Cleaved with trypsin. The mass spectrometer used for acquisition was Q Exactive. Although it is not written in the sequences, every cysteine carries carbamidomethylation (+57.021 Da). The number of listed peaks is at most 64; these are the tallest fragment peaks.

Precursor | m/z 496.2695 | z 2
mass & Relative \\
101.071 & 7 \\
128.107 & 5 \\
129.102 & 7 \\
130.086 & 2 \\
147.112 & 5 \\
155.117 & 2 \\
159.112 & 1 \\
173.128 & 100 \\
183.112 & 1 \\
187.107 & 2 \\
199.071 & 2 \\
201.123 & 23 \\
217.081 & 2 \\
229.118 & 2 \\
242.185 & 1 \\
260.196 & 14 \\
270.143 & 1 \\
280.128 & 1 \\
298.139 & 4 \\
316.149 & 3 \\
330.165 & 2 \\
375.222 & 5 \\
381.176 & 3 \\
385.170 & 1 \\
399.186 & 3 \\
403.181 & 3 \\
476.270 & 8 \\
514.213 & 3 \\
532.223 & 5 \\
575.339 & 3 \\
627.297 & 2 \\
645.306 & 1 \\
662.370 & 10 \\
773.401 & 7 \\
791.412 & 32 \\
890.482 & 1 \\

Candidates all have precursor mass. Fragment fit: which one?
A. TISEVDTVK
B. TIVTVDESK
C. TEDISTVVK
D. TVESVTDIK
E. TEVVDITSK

(D)
Matched b and y ions by option: 3 for A, 2 for B, 2 for C, 10 for D and 4 for E.

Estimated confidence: firm
Ion assignments: 129.102: y1-H2O, 130.086: y1-NH3, 147.112: y1, 159.112: internal-SV-CO, 173.128: a2, 183.112: b2-H2O, 187.107: internal-SV, 199.071: internal-ES-H2O, 201.123: b2, 217.081: internal-ES, 229.118: internal-VE, 242.185: y2-H2O, 260.196: y2, 298.139: internal-VES-H2O, 316.149: internal-VES, 330.165: b3, 375.222: y3, 399.186: b4-H2O, 403.181: internal-SVTD, 476.270: y4, 575.339: y5, 662.370: y6, 773.401: y7-H2O, 791.412: y7, 890.482: y8